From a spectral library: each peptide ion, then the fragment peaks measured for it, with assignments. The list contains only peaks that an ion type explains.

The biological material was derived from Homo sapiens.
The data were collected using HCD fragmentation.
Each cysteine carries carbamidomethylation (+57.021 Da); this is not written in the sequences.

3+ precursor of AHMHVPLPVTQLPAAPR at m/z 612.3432
110.0717 4 imm H
169.0973 3 internal-PA
169.1337 10 internal-VP-CO
175.1192 5 y1
183.1494 5 internal-PL-CO
197.1288 6 internal-VP
209.1039 5 b2
211.1441 3 internal-PL
212.1037 2 internal-TQ-H2O
230.1138 9 internal-TQ
237.1354 2 internal-HV
240.1343 3 internal-PAA
255.1453 11 y2-NH3
256.1527 9 y5++
269.1066 3 internal-HM
272.1720 5 y2
280.1658 12 internal-PVT-H2O
298.1763 4 internal-PVT
326.1823 3 y3-NH3
337.1626 3 b6++
340.1441 4 b3
343.2079 4 y3
368.1762 3 internal-MHV
393.7079 6 b7++
414.2464 8 y4
426.2353 5 internal-PVTQ
442.2343 12 b8++
449.2057 2 a4
477.1993 6 b4
491.7687 4 b9++
494.2724 4 y5-NH3
511.2995 100 y5
533.2878 4 b10-H2O++
548.2781 7 a5
576.2716 28 b5
624.3834 15 y6
673.3244 2 b6
735.4203 3 y7-NH3
752.4431 8 y7
758.4144 2 a7
786.4097 24 b7
853.4896 13 y8
952.5671 2 y9
982.5288 3 b9
1049.6136 3 y10
1065.5682 2 b10-H2O
Estimated confidence: 99%

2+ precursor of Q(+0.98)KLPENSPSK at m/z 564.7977
129.1023 79 y1-H2O
130.0864 8 y1-NH3
147.1125 10 y1
234.1449 6 y2
240.1346 39 b2-H2O
258.1458 7 b2
313.1894 5 y3-H2O
331.1973 17 y3
353.2187 22 b3-H2O
371.2296 31 b3
418.2316 9 y4
428.1812 5 internal-PENS
532.2734 5 y5
661.3203 7 y6
758.3702 100 y7
871.4584 17 y8
Estimated confidence: 99%

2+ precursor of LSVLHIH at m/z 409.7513
110.0725 46 imm H
156.0781 59 y1
159.1138 25 internal-SV-CO
173.1300 67 a2
183.1142 14 b2-H2O
185.1665 14 internal-VL-CO
187.1093 15 internal-SV
201.1252 59 b2
213.1607 3 internal-VL
251.1523 73 y2-H2O
260.1576 9 y4++
269.1630 59 y2
282.1834 27 b3-H2O
300.1946 8 b3
309.6923 20 y5++
344.2007 3 y6-H2O++
350.2214 64 internal-VLH
353.2079 24 y6++
364.2368 47 internal-LHI
406.2229 61 y3
437.2545 70 internal-SVLH
463.3072 29 internal-VLHI
519.3080 79 y4
522.3449 19 a5
532.3295 11 b5-H2O
550.3394 64 b5
618.3786 50 y5
705.4104 100 y6
Estimated confidence: 99%

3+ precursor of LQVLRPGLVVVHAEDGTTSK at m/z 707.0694
101.0717 14 imm Q
102.0555 30 imm E
110.0719 100 imm H
129.1026 82 y1-H2O
130.0869 29 y1-NH3
147.1130 44 y1
234.1460 16 y2
242.1506 23 b2
439.2824 9 b8++
473.2180 33 y9++
488.8174 10 b9++
493.2592 10 y5
737.3301 13 y7
808.3715 37 y8
877.5657 13 b8
945.4246 31 y9
976.6347 25 b9
1044.4979 12 y10
1075.7126 24 b10
1146.7780 18 a11
1174.7672 33 b11
Estimated confidence: 99%

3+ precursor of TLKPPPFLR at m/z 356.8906
120.0809 6 imm F
158.0926 6 y1-NH3
167.1182 4 internal-PP-CO
175.1190 31 y1
187.1441 54 a2
195.1131 5 internal-PP
215.1392 7 b2
217.1336 7 internal-PF-CO
220.6474 3 b4++
226.1548 8 internal-KP
242.1855 4 internal-LK
245.1282 8 internal-PF
266.6646 5 y4++
269.1741 5 b5++
271.1772 6 y2-NH3
288.2028 25 y2
315.1921 26 y5++
323.2083 11 y8+++
325.2221 4 b3-H2O
339.2386 4 internal-LKP
343.2344 8 b3
363.7184 33 y6++
418.2462 4 y3-NH3
419.2548 4 y7-NH3++
422.2756 13 b4-H2O
427.7669 5 y7++
435.2714 56 y3
440.2866 39 b4
515.2994 8 y4-NH3
519.3293 4 b5-H2O
532.3244 100 y4
537.3405 7 b5
629.3772 39 y5
726.4289 36 y6
Estimated confidence: 99%